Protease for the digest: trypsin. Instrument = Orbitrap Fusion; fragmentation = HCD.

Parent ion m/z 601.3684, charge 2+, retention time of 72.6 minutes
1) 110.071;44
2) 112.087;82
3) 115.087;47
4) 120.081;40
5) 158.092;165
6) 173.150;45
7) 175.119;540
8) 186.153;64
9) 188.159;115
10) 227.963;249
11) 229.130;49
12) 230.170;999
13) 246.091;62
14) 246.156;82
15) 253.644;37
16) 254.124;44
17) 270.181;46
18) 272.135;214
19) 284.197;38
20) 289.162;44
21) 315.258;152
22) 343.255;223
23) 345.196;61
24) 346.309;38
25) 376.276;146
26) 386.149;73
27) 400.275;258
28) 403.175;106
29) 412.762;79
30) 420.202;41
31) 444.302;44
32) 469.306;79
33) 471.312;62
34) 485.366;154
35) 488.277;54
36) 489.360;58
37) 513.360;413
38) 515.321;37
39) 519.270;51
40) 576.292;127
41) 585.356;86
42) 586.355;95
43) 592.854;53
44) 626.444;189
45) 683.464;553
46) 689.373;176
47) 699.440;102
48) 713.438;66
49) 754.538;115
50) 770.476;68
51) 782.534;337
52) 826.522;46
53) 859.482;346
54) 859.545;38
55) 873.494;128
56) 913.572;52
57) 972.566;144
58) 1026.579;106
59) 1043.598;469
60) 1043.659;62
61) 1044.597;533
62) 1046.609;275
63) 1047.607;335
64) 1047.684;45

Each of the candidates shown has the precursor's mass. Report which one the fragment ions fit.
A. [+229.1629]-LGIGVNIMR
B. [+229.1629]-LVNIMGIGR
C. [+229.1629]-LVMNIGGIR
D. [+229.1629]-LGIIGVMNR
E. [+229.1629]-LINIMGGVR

The answer is [+229.1629]-LGIIGVMNR, option D. Matches among the b and y ions: 7 for A, 3 for B, 4 for C, 14 for D and 5 for E.

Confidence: almost certain, 99%
Peak identities:
- 112.087: immonium R-NH3
- 158.092: y(1)-NH3
- 175.119: y(1)
- 230.170: cleaved tag
- 246.091: int. MN
- 270.181: int. IGV
- 272.135: y(2)-NH3
- 284.197: int. GII
- 289.162: y(2)
- 315.258: a(1)
- 343.255: b(1)
- 400.275: b(2)
- 403.175: y(3)-NH3
- 420.202: y(3)
- 485.366: a(3)
- 513.360: b(3)
- 519.270: y(4)
- 576.292: y(5)
- 592.854: precursor-NH3++
- 626.444: b(4)
- 683.464: b(5)
- 689.373: y(6)
- 754.538: a(6)
- 782.534: b(6)
- 859.482: y(8)
- 913.572: b(7)